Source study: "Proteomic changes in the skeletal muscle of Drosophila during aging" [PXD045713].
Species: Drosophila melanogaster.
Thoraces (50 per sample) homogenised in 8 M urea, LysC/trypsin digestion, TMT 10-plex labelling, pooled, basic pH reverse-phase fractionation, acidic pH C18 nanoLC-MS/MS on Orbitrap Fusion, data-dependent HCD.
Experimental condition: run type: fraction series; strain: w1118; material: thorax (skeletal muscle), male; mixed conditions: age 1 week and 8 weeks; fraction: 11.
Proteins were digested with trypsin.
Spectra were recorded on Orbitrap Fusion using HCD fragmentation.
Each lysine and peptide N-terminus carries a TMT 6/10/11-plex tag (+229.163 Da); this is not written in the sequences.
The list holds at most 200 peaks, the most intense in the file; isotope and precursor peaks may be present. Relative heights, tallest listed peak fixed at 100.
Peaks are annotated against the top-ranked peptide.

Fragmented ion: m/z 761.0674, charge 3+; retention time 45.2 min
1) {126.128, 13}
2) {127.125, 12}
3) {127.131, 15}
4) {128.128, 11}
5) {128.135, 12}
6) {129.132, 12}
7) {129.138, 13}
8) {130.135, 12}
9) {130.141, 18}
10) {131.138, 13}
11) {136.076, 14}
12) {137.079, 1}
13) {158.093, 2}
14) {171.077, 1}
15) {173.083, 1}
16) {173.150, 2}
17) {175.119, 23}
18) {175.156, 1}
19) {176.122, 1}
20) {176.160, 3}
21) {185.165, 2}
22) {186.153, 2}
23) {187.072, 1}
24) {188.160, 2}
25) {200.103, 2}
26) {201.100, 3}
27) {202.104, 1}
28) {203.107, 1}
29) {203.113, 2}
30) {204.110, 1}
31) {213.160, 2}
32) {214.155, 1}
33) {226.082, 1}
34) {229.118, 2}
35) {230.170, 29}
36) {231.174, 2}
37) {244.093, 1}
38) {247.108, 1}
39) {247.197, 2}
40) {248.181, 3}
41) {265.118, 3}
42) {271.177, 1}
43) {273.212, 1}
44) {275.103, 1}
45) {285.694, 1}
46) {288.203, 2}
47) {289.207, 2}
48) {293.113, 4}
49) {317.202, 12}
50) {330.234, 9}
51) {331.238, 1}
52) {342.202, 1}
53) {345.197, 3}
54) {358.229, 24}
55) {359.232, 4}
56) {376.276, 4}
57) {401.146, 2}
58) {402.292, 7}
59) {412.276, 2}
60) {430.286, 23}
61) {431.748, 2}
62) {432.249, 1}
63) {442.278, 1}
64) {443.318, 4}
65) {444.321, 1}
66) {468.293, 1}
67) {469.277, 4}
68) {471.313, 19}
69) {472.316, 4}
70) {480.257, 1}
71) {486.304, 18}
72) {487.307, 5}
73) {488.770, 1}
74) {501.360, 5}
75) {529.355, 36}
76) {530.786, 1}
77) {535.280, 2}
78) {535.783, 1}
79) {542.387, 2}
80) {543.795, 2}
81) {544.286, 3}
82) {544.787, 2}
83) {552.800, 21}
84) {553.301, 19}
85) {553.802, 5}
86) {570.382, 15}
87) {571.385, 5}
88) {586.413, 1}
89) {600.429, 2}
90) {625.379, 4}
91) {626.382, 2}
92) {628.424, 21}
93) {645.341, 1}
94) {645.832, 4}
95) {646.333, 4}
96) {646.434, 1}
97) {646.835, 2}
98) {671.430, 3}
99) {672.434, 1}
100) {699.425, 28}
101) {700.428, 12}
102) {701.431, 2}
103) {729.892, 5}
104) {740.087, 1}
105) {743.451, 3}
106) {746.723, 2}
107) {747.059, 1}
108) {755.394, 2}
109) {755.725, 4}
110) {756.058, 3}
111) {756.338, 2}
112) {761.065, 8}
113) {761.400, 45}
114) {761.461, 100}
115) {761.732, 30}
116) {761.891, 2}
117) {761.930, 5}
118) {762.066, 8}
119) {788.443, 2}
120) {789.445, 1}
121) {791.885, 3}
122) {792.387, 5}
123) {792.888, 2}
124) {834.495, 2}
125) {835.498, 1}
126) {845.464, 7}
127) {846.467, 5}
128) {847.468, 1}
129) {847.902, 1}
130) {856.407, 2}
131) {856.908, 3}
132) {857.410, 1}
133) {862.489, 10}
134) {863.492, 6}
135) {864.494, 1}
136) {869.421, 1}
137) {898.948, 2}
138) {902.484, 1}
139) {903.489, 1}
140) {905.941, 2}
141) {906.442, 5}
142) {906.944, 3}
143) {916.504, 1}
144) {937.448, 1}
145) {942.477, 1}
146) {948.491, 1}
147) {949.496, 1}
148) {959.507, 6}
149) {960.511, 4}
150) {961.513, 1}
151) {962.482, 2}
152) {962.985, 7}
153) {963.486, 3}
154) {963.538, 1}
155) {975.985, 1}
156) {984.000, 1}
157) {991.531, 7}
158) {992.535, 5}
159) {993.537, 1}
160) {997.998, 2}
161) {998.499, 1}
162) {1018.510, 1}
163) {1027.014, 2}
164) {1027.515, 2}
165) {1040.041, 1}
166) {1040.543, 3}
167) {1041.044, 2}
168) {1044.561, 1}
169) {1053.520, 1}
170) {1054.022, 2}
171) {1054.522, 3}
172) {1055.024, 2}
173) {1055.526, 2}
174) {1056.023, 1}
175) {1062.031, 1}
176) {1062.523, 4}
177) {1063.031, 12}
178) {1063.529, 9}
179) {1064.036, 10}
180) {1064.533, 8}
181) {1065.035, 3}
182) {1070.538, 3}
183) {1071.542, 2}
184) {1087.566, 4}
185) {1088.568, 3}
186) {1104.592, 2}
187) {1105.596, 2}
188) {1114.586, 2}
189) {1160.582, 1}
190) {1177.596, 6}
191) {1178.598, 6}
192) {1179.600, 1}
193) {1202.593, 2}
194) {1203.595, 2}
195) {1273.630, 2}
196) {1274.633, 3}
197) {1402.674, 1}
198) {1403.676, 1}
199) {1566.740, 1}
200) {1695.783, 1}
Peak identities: y1 175.119 | y2 288.203 | y4 486.304 | y7(2+) 431.748 | y8(2+) 488.770 | y9 1104.592 | y9(2+) 552.800 | y11(2+) 645.832 | y13(2+) 791.885 | y14(2+) 856.407 | y15(2+) 905.941 | y16(2+) 962.482 | b1 358.229 | b2 471.313 | b3 570.382 | b4 699.425 | b5 862.489 | b6 991.531 | b8 1177.596 | y1-17 158.093 | y2-17 271.177 | y4-18 468.293 | y4-17 469.277 | y5-17 625.379 | y6-17 788.443 | y8-17 959.507 | y8-17(2+) 480.257 | y9-17 1087.566 | y9-18(2+) 543.795 | y9-17(2+) 544.286 | y10-17 1202.593 | y11-17 1273.630 | b5-17 845.464 | b7-18 1044.561 | b10-17 1402.674 | a1 330.234 | a2 443.318 | a3 542.387 | a4 671.430 | a5 834.495 | a6 963.538 | precursor-17(3+) 755.394 | precursor(3+) 761.065 | IV-28 internal 185.165 | AD internal 187.072 | IV internal 213.160 | VE internal 229.118 | DQ internal 244.093 | EY-28 internal 265.118 | EY-18 internal 275.103 | EY internal 293.113 | IVE internal 342.202 | Y immonium 136.076 | whole tag 230.170 | reporter 126.128 | reporter 127.125 | reporter 127.131 | reporter 128.128 | reporter 128.135 | reporter 129.132 | reporter 129.138 | reporter 130.135 | reporter 130.141 | reporter 131.138 | Y immonium 13C 137.079 | y1 13C 176.122 | whole tag 13C 231.174 | a1 13C 331.238 | b1 13C 359.232 | y7(2+) 13C 432.249 | a2 13C 444.321 | b2 13C 472.316 | y4 13C 487.307 | y9-17(2+) 13C 544.787 | y9(2+) 13C 553.301 | y9(2+) 13C2 553.802 | b3 13C 571.385 | y5-17 13C 626.382 | y11(2+) 13C 646.333 | y11(2+) 13C2 646.835 | a4 13C 672.434 | b4 13C 700.428 | b4 13C2 701.431 | precursor-17(3+) 13C 755.725 | precursor-17(3+) 13C2 756.058 | y6-17 13C 789.445 | y13(2+) 13C 792.387 | y13(2+) 13C2 792.888 | a5 13C 835.498 | b5-17 13C 846.467 | b5-17 13C2 847.468 | y14(2+) 13C 856.908 | y14(2+) 13C2 857.410 | b5 13C 863.492 | b5 13C2 864.494 | y8-17 13C 960.511 | y8-17 13C2 961.513 | b6 13C 992.535 | b6 13C2 993.537 | y9-17 13C 1088.568 | y9 13C 1105.596 | b8 13C 1178.598 | b8 13C2 1179.600 | y10-17 13C 1203.595 | y11-17 13C 1274.633 | b10-17 13C 1403.676
Candidates, best first:
- QIVEYEADQNGYRPTIR: 99%
PTMs: only the fixed ones; Formula: C97[13C]4H158N27[15N]O32; Monoisotopic mass: 2280.1701 Da; Matched intensity: 56%; Bonds covered: 12 of 16; Protein: Cuticular protein 56F (Cpr56F, Q7JZJ3); Location: 168-184; Organism: Drosophila melanogaster; Measured neutral mass: 2280.180 Da; Residues the ladder does not order: A7-D8, G11-R13, P14-T15